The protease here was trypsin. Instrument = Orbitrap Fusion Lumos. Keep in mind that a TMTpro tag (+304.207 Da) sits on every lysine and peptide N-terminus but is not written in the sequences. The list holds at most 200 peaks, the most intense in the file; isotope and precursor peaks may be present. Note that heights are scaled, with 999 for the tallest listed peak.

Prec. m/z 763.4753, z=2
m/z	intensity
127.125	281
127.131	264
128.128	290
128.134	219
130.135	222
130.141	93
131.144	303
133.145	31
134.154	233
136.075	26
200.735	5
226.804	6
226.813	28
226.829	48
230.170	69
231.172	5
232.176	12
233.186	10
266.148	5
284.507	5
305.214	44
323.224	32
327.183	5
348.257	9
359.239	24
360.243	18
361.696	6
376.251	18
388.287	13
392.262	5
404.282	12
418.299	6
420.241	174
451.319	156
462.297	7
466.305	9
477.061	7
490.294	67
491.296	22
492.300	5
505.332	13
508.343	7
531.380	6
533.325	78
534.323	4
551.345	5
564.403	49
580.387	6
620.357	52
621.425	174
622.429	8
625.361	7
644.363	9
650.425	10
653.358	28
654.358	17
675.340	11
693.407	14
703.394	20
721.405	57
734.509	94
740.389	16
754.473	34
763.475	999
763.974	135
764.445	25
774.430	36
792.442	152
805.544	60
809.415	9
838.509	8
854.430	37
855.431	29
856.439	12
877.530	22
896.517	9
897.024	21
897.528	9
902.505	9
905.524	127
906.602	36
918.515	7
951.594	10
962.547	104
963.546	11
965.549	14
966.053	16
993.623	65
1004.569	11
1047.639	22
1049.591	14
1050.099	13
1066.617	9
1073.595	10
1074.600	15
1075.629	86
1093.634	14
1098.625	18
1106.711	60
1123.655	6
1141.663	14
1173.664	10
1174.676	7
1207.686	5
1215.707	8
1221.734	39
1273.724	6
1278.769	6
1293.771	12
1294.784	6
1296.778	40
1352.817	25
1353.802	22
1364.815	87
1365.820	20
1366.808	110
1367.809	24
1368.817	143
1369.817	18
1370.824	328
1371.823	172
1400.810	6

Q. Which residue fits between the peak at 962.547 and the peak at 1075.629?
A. Gap: 113.082 | Match: leucine or isoleucine (L/I) | Residue mass: 113.084

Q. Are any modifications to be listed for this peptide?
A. No reportable modification.

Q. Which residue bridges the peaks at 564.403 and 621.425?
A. That is a gap of 57.022, so it matches glycine (G) (residue mass 57.021).

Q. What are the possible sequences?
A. DISTALGLK
Chance of being right: 99%

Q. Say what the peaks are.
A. 127.125 is reporter ion, 127.131 is reporter ion, 128.128 is reporter ion, 128.134 is reporter ion, 130.135 is reporter ion, 130.141 is reporter ion, 131.144 is reporter ion, 133.145 is reporter ion, 134.154 is reporter ion, 305.214 is intact tag, 420.241 is b1, 451.319 is y1, 505.332 is a2, 533.325 is b2, 534.323 is b2 isotope, 564.403 is y2, 620.357 is b3, 621.425 is y3, 622.429 is y3 isotope, 693.407 is a4, 703.394 is b4-H2O, 721.405 is b4, 734.509 is y4, 754.473 is p-H2O++, 763.475 is p++, 763.974 is p++ isotope, 764.445 is a5, 774.430 is b5-H2O, 792.442 is b5, 805.544 is y5, 877.530 is a6, 905.524 is b6, 906.602 is y6, 962.547 is b7, 963.546 is b7 isotope, 993.623 is y7, 1047.639 is a8, 1075.629 is b8, 1106.711 is y8

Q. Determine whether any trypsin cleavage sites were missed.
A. Missed sites: 0.

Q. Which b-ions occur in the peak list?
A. b1, b2, b3, b4, b5, b6, b7 and b8.

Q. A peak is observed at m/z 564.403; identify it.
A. mz=564.403; ion=y2; description=the last 2 residues (LK), charge 1+